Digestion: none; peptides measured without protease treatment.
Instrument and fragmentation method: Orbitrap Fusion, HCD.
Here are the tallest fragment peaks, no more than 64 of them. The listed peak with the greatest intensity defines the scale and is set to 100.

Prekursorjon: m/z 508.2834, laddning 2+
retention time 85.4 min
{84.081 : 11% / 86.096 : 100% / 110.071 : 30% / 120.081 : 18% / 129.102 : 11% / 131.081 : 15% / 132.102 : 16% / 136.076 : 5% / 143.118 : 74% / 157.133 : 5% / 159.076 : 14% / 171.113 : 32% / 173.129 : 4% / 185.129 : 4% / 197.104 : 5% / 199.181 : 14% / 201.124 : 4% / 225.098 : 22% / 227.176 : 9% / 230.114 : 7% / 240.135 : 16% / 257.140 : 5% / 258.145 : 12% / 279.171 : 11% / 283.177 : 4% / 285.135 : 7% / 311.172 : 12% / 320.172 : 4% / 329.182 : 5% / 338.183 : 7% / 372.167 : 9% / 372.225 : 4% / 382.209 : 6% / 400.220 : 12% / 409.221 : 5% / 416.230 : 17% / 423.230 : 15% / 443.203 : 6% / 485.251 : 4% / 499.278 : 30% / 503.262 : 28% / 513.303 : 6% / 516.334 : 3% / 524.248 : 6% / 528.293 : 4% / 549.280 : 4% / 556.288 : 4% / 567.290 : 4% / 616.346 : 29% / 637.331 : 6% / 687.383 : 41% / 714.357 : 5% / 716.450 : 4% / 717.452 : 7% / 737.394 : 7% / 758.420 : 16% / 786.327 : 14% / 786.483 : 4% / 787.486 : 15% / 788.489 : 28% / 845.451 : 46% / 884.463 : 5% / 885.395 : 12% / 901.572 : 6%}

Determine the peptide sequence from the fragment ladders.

Precursor (2+) at m/z 508.2834: neutral mass 1014.552 Da.

y series, C-terminal end first, starting from the mass of water plus a proton (19.018):
y1 132.102: +113.084 = L/I
y2 279.171: +147.069 = F
y3 416.230: +137.059 = H
y4 503.262: +87.032 = S
y5 616.346: +113.084 = L/I
y6 687.383: +71.037 = A
y7 758.420: +71.037 = A
y8 845.451: +87.031 = S
From the last y ion to the intact peptide (MH+): 170.11 = possibly A + V, or G + L/I (order not shown)

The b series goes from the N-terminus, and its starting value is a proton (1.007):
b2 171.113: +170.106 = possibly A + V, or G + L/I (order not shown)
b3 258.145: +87.032 = S
b4 329.182: +71.037 = A
b5 400.220: +71.038 = A
b6 513.303: +113.083 = L/I
b8 737.394: +224.091 = possibly H + S (order not shown)
b9 884.463: +147.069 = F
Mass difference, last b ion to MH+ minus H2O: 113.09 = L/I

Together the steps give <170.106>SAALSHFL, with each open stretch written as its mass. L = Leu or Ile.

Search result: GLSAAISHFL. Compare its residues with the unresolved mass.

GL weighs 170.106, for the gap of 170.106.
Total: 1014.550 Da calculated, 1014.552 Da from the precursor.

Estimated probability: 0.99
Annotated peaks: 86.096 is Imm-L/I | 110.071 is Imm-H | 120.081 is Imm-F | 131.081 is SA-CO internal | 132.102 is y1 | 143.118 is a2 | 157.133 is AI-CO internal | 159.076 is SA internal | 171.113 is b2 | 173.129 is LS-CO internal | 185.129 is AI internal | 197.104 is SH-CO internal | 201.124 is LS internal | 225.098 is SH internal | 230.114 is SAA internal | 240.135 is b3-H2O | 257.140 is HF-CO internal | 258.145 is b3 | 279.171 is y2 | 285.135 is HF internal | 311.172 is b4-H2O | 320.172 is ISH-H2O internal | 329.182 is b4 | 338.183 is ISH internal | 372.167 is SHF internal | 372.225 is a5 | 382.209 is b5-H2O | 400.220 is b5 | 409.221 is AISH internal | 416.230 is y3 | 423.230 is y8++ | 485.251 is y4-H2O | 499.278 is precursor-H2O++ | 503.262 is y4 | 513.303 is b6 | 616.346 is y5 | 687.383 is y6 | 737.394 is b8 | 758.420 is y7 | 845.451 is y8 | 884.463 is b9